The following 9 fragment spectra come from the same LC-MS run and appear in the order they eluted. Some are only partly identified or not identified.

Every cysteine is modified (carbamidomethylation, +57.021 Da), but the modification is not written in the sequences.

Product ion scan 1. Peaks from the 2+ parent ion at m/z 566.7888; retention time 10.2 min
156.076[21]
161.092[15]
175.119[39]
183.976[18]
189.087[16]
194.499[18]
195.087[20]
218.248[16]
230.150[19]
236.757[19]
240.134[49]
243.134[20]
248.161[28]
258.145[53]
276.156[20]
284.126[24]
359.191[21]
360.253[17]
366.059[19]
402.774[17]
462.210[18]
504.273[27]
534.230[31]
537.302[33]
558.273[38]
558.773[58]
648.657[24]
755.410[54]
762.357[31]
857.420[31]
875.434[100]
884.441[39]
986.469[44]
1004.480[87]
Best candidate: KEIEEVEEK (99%)
Bonds covered: 6 of 8
Matched peaks: 230.150 [a2] | 240.134 [b2-H2O] | 243.134 [internal-EI] | 258.145 [b2] | 276.156 [y2] | 504.273 [y4] | 558.273 [p-NH3^2+] | 762.357 [y6] | 857.420 [b7] | 875.434 [y7] | 986.469 [b8] | 1004.480 [y8]

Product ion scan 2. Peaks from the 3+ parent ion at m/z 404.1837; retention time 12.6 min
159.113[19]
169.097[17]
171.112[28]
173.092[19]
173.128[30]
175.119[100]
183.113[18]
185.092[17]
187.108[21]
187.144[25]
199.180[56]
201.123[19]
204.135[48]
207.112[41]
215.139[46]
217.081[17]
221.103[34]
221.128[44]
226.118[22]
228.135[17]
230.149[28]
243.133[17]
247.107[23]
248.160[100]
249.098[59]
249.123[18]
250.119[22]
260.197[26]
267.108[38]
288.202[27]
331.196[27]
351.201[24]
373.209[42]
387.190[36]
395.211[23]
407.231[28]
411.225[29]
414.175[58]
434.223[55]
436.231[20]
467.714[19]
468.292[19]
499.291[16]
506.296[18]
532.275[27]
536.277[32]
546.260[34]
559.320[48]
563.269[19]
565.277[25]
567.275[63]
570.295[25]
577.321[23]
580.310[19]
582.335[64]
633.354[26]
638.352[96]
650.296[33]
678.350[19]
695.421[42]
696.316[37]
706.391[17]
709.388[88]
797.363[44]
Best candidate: FEHFSEGETK (99%)
Bonds covered: 6 of 9
Matched peaks: 230.149 [y2-H2O] | 248.160 [y2] | 249.123 [a2] | 414.175 [b3] | 434.223 [y4] | 467.714 [y8^2+] | 563.269 [y5] | 650.296 [y6] | 797.363 [y7]
Likely interfering peptide: VAGGIYTK, 2+, precursor 404.73. Ions: 171.112 [b2] | 228.135 [b3] | 411.225 [y3] | 638.352 [y6] | 709.388 [y7]

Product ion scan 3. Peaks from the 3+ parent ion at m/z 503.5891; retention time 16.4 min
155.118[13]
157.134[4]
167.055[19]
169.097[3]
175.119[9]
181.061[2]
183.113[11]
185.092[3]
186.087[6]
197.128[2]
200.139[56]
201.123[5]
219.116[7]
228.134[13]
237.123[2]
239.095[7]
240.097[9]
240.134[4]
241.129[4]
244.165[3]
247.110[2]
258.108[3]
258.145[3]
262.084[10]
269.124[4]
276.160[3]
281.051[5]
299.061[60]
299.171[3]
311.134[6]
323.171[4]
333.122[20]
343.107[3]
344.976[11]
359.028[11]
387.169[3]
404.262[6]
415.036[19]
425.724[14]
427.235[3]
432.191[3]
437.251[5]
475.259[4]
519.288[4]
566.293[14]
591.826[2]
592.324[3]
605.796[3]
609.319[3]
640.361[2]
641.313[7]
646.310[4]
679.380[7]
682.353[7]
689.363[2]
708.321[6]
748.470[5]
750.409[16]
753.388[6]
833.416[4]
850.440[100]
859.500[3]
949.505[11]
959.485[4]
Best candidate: NIANM(ox)VPAYDKTR (99%)
Bonds covered: 9 of 12
Matched peaks: 169.097 [internal-PA] | 175.119 [y1] | 186.087 [internal-AN] | 197.128 [internal-VP] | 200.139 [a2] | 219.116 [internal-M(ox)V-CO] | 228.134 [b2] | 247.110 [internal-M(ox)V] | 262.084 [internal-NM(ox)] | 299.171 [b3] | 333.122 [internal-ANM(ox)] | 404.262 [y3] | 425.724 [y7^2+] | 432.191 [internal-ANM(ox)V] | 475.259 [y8^2+] | 519.288 [y4] | 605.796 [y10^2+] | 609.319 [y11-CH4SO^2+] | 641.313 [y11^2+] | 682.353 [y5] | 753.388 [y6] | 833.416 [y7-NH3] | 850.440 [y7] | 949.505 [y8]

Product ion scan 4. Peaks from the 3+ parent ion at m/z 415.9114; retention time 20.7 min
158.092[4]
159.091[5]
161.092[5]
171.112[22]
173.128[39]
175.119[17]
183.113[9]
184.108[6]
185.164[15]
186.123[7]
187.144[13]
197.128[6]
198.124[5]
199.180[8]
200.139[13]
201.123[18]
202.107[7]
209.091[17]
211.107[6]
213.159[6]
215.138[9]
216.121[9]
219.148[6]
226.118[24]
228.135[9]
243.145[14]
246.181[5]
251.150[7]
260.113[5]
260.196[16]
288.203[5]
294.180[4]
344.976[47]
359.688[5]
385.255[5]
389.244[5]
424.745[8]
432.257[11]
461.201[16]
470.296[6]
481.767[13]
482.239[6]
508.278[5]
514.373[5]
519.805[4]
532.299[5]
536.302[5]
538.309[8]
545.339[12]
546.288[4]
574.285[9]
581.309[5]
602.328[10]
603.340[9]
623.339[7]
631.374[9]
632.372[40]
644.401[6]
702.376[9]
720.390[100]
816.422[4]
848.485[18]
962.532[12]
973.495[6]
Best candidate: AVINKPSFELK (99%)
Bonds covered: 7 of 10
Matched peaks: 171.112 [b2] | 260.196 [y2] | 424.745 [y7^2+] | 461.201 [internal-PSFE] | 481.767 [y8^2+] | 536.302 [y4] | 538.309 [y9^2+] | 574.285 [internal-PSFEL] | 623.339 [y5] | 702.376 [y6-H2O] | 720.390 [y6] | 848.485 [y7] | 962.532 [y8]

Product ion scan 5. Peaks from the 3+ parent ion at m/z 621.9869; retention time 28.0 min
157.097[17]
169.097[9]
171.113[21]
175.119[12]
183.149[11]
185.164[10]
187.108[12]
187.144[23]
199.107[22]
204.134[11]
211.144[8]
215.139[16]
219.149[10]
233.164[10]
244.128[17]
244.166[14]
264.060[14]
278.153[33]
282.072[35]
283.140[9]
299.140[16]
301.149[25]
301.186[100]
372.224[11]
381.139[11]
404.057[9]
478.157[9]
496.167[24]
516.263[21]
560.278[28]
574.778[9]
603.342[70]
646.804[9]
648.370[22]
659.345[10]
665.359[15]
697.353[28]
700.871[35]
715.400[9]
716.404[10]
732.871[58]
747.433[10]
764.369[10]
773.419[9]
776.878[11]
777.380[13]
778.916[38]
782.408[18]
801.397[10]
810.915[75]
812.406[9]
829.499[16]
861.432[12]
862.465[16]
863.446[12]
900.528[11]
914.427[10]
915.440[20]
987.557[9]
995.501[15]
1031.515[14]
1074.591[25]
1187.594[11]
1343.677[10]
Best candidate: SGVGVASM(ox)GVMRPELVMK (55%); else SGVGVASMGVM(ox)RPELVMK (30%)
These differ only in where the modification sits.
Matched peaks (top candidate): 244.128 [b3] | 278.153 [y2] | 283.140 [b4-H2O] | 301.149 [b4] | 574.778 [b12^2+] | 697.353 [y12^2+] | 700.871 [y13-CH4SO^2+] | 716.404 [y6] | 732.871 [y13^2+] | 778.916 [y15-CH4SO^2+] | 782.408 [y14^2+] | 810.915 [y15^2+]

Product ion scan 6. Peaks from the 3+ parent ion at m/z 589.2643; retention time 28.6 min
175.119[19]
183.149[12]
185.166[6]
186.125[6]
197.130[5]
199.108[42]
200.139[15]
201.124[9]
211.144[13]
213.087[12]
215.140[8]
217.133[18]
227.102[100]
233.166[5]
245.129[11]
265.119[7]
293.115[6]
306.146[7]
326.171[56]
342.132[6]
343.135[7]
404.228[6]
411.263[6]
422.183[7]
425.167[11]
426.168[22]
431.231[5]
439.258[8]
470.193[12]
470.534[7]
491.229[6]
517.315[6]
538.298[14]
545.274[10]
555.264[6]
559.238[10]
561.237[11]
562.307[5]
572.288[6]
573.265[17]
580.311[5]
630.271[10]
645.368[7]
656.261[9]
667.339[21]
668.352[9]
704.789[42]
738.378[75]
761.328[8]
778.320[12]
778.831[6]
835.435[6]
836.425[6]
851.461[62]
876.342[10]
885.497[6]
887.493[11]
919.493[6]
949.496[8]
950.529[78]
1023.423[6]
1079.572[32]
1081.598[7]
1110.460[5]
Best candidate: LPFPSNSFDMAHCSR (99%)
Bonds covered: 11 of 14
Matched peaks: 175.119 [y1] | 183.149 [a2] | 211.144 [b2] | 245.129 [y2-NH3] | 422.183 [y3] | 470.193 [y12^3+] | 559.238 [y4] | 630.271 [y5] | 656.261 [y11^2+] | 704.789 [y12^2+] | 761.328 [y6] | 778.320 [y13^2+] | 876.342 [y7] | 1023.423 [y8] | 1110.460 [y9]

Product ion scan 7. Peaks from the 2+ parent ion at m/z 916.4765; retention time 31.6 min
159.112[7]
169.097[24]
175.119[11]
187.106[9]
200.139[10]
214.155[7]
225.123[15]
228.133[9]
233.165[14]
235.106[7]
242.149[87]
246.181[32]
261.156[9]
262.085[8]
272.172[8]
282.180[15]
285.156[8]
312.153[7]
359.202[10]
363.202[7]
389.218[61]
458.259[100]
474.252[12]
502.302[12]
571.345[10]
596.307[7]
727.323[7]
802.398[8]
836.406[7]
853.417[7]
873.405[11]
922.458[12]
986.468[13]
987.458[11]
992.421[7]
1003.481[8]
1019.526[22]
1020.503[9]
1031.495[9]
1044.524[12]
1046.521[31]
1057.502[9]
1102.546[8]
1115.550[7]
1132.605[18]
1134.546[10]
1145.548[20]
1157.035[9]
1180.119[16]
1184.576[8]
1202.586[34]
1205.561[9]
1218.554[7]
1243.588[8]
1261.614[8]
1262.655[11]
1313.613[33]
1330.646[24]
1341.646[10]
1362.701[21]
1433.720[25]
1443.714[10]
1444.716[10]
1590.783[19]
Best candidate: IQFIQGTDEQTIPDVK (99%)
Bonds covered: 8 of 15
Matched peaks: 214.155 [a2] | 225.123 [b2-NH3] | 242.149 [b2] | 246.181 [y2] | 312.153 [internal-PDV] | 389.218 [b3] | 458.259 [y4] | 502.302 [b4] | 571.345 [y5] | 1044.524 [y9] | 1184.576 [y11-H2O] | 1202.586 [y11] | 1243.588 [b11-H2O] | 1261.614 [b11] | 1313.613 [y12-NH3] | 1330.646 [y12] | 1443.714 [y13] | 1444.716 [y13 isotope] | 1590.783 [y14]

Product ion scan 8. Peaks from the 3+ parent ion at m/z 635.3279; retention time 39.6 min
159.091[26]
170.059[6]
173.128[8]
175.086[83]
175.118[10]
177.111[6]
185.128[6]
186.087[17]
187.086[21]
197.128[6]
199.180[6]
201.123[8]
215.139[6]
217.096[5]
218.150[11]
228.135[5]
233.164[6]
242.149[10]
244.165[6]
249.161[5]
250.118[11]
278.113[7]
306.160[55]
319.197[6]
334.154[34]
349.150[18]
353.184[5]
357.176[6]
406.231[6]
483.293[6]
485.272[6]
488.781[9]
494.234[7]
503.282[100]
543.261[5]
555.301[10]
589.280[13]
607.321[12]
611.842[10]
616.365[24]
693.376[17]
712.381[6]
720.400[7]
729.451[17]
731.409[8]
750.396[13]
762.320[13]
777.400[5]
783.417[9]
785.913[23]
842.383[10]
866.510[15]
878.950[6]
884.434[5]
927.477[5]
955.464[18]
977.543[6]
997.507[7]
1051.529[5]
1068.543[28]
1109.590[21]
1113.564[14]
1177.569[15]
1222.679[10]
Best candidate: FWANYIDQHLIPSTAK (70%); else FWANYIDQHLLPSTAK (30%)
I/L variants: identical fragment masses.
Matched peaks (top candidate): 159.091 [imm W] | 186.087 [internal-AN] | 201.123 [y2-NH3] | 218.150 [y2] | 250.118 [internal-NY-CO] | 278.113 [internal-NY] | 306.160 [a2] | 319.197 [y3] | 334.154 [b2] | 349.150 [internal-ANY] | 357.176 [internal-IDQ] | 406.231 [y4] | 485.272 [y5-H2O] | 488.781 [y9-H2O^2+] | 494.234 [internal-IDQH] | 503.282 [y5] | 555.301 [y10^2+] | 611.842 [y11^2+] | 616.365 [y6] | 693.376 [y12^2+] | 729.451 [y7] | 750.396 [y13^2+] | 777.400 [y14-NH3^2+] | 785.913 [y14^2+] | 866.510 [y8] | 878.950 [y15^2+] | 977.543 [y9-NH3] | 1109.590 [y10] | 1222.679 [y11]

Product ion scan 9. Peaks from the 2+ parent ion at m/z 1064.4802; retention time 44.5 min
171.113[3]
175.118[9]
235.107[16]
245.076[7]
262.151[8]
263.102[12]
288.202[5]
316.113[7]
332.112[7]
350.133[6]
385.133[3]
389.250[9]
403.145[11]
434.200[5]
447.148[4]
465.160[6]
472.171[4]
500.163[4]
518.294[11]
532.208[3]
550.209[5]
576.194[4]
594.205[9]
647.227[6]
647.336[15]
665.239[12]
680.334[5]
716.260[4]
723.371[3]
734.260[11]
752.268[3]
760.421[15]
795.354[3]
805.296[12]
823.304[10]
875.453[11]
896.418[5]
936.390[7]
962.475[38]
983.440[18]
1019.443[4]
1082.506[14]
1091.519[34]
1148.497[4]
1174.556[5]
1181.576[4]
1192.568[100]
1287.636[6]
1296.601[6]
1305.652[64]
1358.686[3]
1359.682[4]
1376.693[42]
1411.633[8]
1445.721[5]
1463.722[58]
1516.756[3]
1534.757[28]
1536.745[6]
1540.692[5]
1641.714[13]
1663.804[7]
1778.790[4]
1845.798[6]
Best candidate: DFSDEASALTESDIEETLR (99%)
Bonds covered: 17 of 18
Matched peaks: 175.118 [y1] | 235.107 [a2] | 245.076 [internal-DE] | 263.102 [b2] | 288.202 [y2] | 316.113 [internal-DEA] | 350.133 [b3] | 389.250 [y3] | 403.145 [internal-SDEA] | 447.148 [b4-H2O] | 465.160 [b4] | 518.294 [y4] | 576.194 [b5-H2O] | 594.205 [b5] | 647.227 [b6-H2O] | 647.336 [y5] | 665.239 [b6] | 680.334 [y12-NH3^2+] | 734.260 [b7-H2O] | 752.268 [b7] | 760.421 [y6] | 805.296 [b8-H2O] | 823.304 [b8] | 875.453 [y7] | 936.390 [b9] | 962.475 [y8] | 1091.519 [y9] | 1174.556 [y10-H2O] | 1192.568 [y10] | 1287.636 [y11-H2O] | 1305.652 [y11] | 1358.686 [y12-H2O] | 1359.682 [y12-H2O isotope] | 1376.693 [y12] | 1445.721 [y13-H2O] | 1463.722 [y13] | 1516.756 [y14-H2O] | 1534.757 [y14] | 1663.804 [y15]
Likely interfering peptide: GILGFTEDDVVSTDFVGDSR, 2+, precursor 1065.00. Ions: 171.113 [b2] | 262.151 [y2] | 434.200 [y4] | 983.440 [y9] | 1082.506 [y10] | 1181.576 [y11] | 1296.601 [y12] | 1411.633 [y13] | 1641.714 [y15] | 1845.798 [y17]

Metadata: The sample was taken from Nicotiana benthamiana. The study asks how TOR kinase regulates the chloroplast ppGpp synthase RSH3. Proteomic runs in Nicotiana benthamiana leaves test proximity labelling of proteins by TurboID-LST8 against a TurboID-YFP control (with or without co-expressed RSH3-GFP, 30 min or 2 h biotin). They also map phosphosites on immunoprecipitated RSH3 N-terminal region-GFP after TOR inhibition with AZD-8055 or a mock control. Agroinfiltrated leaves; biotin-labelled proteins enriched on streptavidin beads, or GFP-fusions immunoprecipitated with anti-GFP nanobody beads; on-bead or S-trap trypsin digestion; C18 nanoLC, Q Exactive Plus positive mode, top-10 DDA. Recorded for this sample: material: leaf; treatment: biotin labelling; extract: streptavidin enrichment of biotinylated proteins. The protease here was trypsin. How were the ions fragmented? By HCD.